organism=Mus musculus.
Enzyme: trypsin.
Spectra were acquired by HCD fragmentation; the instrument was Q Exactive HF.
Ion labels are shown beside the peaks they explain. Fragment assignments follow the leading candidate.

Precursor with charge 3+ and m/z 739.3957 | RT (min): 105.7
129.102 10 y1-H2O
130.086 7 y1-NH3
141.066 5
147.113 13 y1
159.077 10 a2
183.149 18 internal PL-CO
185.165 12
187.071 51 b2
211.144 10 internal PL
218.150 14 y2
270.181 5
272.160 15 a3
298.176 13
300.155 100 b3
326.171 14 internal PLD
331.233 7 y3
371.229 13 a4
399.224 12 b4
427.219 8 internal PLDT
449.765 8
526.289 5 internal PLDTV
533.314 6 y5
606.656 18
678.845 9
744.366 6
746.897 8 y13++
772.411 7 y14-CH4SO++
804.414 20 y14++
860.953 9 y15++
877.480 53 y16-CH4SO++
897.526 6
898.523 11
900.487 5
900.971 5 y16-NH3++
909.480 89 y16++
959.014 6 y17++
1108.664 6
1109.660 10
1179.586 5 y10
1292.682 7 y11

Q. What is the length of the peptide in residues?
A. A total of 20 residues.

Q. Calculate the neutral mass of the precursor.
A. 2215.165 Da, calculated as (m/z − 1.00728) × 3.

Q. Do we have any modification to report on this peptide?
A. Yes. What should be reported: oxidation on M12.

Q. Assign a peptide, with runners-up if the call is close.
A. GELVPLDTVLDM(ox)LRDAMLAK
Conf.: fairly high